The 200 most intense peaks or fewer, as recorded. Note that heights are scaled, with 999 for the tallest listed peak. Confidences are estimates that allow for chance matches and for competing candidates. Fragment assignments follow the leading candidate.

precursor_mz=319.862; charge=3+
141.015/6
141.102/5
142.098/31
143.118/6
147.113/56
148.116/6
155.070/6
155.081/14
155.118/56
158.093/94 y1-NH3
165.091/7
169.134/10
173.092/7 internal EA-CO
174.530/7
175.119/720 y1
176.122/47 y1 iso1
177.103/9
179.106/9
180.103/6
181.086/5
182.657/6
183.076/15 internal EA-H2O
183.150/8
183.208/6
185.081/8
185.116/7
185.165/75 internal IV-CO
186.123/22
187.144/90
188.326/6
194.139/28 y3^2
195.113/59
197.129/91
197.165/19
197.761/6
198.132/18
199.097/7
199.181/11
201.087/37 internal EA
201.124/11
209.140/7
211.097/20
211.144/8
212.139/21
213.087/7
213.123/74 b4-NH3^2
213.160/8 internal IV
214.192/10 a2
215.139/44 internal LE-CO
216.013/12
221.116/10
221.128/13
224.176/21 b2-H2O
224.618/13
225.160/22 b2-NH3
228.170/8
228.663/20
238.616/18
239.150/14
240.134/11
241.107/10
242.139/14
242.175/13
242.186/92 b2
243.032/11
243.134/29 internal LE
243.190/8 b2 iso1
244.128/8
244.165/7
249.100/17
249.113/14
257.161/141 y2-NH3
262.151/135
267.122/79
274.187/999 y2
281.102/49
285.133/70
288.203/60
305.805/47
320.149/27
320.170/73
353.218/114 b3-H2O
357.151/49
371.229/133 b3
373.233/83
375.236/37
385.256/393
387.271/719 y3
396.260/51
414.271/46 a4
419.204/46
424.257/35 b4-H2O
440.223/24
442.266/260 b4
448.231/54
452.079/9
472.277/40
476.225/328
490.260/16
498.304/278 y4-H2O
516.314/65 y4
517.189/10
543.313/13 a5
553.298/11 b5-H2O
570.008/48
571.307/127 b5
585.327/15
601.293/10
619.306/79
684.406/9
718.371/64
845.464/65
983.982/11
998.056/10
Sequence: KLEAEIVR [near certain, 99%]
Molecular formula: C42H76N12O13 | Theoretical neutral mass: 956.5655 Da | Bonds covered: 6 of 7 | Neutral mass: 956.564 Da

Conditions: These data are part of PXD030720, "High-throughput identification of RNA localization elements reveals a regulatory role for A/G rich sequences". The sample analysed here came from Mus musculus. Sample conditions: material: RNA pull-down eluate from differentiated neuronal cell lysate; extract: desthiobiotinylated RNA affinity purification. Proteolytic enzyme: trypsin. Analysis was carried out on Q Exactive HF. These are deconvoluted peaks, so an ion of higher charge, the precursor included, can appear at its 1+ m/z.